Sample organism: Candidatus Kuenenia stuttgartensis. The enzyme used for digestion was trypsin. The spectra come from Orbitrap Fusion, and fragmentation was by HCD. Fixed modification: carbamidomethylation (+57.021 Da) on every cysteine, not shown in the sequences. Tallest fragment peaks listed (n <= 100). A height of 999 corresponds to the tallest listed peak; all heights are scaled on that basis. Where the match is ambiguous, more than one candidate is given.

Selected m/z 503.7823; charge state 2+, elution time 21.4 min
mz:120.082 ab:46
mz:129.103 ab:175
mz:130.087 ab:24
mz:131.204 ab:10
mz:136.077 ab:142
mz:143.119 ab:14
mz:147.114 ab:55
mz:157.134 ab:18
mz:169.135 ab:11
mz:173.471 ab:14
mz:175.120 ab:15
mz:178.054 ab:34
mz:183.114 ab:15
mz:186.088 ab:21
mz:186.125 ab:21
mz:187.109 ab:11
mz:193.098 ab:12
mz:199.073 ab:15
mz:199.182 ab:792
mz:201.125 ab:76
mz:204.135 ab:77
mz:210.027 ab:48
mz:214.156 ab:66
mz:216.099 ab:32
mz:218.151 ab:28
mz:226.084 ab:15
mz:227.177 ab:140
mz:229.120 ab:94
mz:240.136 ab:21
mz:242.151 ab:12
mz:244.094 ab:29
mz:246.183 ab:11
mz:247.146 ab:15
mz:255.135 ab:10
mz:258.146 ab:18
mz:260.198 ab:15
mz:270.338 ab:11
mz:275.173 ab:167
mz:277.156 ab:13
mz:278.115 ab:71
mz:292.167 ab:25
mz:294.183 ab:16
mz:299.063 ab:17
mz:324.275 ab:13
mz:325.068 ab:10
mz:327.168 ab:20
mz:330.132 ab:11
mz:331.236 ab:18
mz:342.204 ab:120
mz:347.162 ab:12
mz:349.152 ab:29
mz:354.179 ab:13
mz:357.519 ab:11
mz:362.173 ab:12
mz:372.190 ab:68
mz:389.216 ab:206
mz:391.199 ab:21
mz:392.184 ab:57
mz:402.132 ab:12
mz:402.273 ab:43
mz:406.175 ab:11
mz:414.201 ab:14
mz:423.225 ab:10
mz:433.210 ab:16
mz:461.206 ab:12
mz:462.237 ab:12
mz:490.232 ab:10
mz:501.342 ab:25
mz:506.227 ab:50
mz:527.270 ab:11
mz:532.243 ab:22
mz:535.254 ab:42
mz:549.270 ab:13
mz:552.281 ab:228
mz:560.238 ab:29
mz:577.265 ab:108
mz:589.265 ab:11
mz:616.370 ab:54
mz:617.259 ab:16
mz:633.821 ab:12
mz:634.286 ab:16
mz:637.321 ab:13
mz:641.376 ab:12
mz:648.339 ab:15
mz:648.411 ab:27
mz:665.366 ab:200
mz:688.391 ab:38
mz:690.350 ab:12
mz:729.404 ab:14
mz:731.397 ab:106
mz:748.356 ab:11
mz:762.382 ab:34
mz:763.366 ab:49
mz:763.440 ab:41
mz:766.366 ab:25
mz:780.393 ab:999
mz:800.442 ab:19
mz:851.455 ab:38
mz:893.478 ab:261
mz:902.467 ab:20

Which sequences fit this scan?
IIDLYNAGK (0.99)

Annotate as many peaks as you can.
780.39 y7, 199.18 a2, 893.48 y8, 552.28 y5, 389.22 y4, 665.37 y6, 129.10 y1-H2O, 275.17 y3, 136.08 Imm-Y, 227.18 b2, 342.20 b3, 229.12 int(ID), 204.14 y2, 201.13 int(ID-CO), 278.12 int(YN), 372.19 y4-NH3, 392.18 int(DLY), 147.11 y1, 506.23 int(DLYN), 763.37 y7-NH3, 535.25 y5-NH3, 762.38 y7-H2O, 349.15 int(YNA), 130.09 y1-NH3, 391.20 int(LYN), 186.09 int(NA), 186.13 y2-H2O, 258.15 y3-NH3, 648.34 y6-NH3, 277.16 int(LY), 462.24 int(LYNA), 406.18 int(YNAG), 187.11 y2-NH3

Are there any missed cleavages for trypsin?
None were missed.

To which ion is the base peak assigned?
m/z 780.393 is due to y7, that is, the last 7 residues (DLYNAGK), charge 1+.

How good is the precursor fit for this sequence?
Calc. m/z 503.7820, error +0.5 ppm.

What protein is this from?
DUF1611 domain-containing protein (KsCSTR_41130, Q1Q7G7, Kuenenia stuttgartiensis), residues 39 to 47.